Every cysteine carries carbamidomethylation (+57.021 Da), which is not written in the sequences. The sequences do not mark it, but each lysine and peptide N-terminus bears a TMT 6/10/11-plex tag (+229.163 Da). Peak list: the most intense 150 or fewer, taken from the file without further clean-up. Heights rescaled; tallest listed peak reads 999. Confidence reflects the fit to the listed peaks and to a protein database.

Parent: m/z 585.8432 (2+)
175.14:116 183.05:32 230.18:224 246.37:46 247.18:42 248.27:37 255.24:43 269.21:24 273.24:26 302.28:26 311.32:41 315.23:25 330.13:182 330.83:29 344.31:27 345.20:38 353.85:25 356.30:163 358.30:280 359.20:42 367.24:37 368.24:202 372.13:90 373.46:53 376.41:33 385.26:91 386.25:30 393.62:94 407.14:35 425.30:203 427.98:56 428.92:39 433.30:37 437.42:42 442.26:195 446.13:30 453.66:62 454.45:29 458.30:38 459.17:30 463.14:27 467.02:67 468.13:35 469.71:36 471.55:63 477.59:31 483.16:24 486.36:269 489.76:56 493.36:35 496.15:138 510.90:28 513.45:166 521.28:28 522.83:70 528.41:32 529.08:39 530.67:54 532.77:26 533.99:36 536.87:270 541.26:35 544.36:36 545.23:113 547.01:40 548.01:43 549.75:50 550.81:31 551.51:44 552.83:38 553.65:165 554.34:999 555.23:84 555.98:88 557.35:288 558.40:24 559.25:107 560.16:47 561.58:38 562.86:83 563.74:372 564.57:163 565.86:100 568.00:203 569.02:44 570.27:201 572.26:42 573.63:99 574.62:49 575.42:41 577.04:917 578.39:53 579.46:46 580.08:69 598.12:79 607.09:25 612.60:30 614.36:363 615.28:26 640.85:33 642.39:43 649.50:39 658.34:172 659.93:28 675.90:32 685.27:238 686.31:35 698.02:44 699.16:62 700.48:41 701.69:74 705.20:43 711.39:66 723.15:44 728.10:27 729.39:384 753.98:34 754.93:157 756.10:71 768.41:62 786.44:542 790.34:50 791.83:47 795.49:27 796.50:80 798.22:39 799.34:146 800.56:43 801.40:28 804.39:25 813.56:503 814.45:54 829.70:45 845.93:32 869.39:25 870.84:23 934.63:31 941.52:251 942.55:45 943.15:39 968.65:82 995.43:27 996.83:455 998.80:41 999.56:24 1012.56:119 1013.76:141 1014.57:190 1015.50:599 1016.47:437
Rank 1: QQATAGPIR
Estimated probability: 99%
Precursor mass error: -0.1 ppm | Explained intensity: 34% | Cleavages seen: 7 of 8 | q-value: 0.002 | Protein match: isoleucine--tRNA ligase (PAPYR_809, A0ABQ8UWE3) | Location: 1058-1066 | Protein's organism: Paratrimastix pyriformis | Precursor neutral mass: 1169.672 Da | Order not shown by the fragments: P7-I8
Peak labels: y1 175.14, b1 358.30, b1 13C 359.20, y3-H2O 367.24, y3-NH3 368.24, y3 385.26, y3 13C 386.25, y4-NH3 425.30, y4 442.26, a2 458.30, b2 486.36, y5 513.45, b3 557.35, b3 13C 558.40, precursor-H2O++ 577.04, y6 614.36, y6 13C 615.28, b4 658.34, y7 685.27, y7 13C 686.31, b5-H2O 711.39, b5 729.39, b6-H2O 768.41, b6 786.44, y8-H2O 795.49, y8 813.56, y8 13C 814.45

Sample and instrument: Taxonomy: Paratrimastix pyriformis. The sample: material: cells; tmt channels: differential centrifugation subcellular fractions (LOPIT). The protease used was trypsin. Peptides were fragmented with CID and the spectra were recorded on Orbitrap Fusion. Fragment masses are of low resolution, good to about 0.5 m/z.